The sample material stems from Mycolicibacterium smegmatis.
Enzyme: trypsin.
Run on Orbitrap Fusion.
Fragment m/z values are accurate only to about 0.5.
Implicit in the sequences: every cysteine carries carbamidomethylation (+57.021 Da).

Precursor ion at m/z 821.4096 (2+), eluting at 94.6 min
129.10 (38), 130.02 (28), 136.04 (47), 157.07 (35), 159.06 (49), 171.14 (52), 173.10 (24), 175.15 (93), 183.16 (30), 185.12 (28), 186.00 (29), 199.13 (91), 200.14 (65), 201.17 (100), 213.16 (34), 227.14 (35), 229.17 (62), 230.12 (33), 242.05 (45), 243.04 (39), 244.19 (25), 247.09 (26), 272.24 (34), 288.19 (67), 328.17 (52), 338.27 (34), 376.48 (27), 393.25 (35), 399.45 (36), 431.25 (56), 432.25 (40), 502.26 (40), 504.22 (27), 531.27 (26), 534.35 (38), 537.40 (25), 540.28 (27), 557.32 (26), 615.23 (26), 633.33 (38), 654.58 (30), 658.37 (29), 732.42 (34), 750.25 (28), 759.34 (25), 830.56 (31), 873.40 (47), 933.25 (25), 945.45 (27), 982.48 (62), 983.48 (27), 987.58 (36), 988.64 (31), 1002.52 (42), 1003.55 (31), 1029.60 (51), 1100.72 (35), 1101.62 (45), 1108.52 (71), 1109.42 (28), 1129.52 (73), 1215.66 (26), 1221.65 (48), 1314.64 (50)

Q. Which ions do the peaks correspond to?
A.
175.15	y1 +R
534.35	y4 +ETE
633.33	y5 +V
732.42	y6 +V
982.48	y8 +SY
1129.52	y9 +F
1314.64	y11 +GQ
229.17	b2 +DI
328.17	b3 +V
1108.52	b10
157.07	y1-H2O
615.23	y5-H2O
201.17	a2
136.04	Imm-Y
983.48	y8 13C
1109.42	b10 13C

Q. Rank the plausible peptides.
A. DIVGQFSYVVETER (0.99)

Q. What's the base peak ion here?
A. m/z 201.17 corresponds to a2, i.e. the first 2 residues (DI), charge 1+, minus CO.

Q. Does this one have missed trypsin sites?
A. No missed sites.

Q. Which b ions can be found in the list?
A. b2, b3 and b10.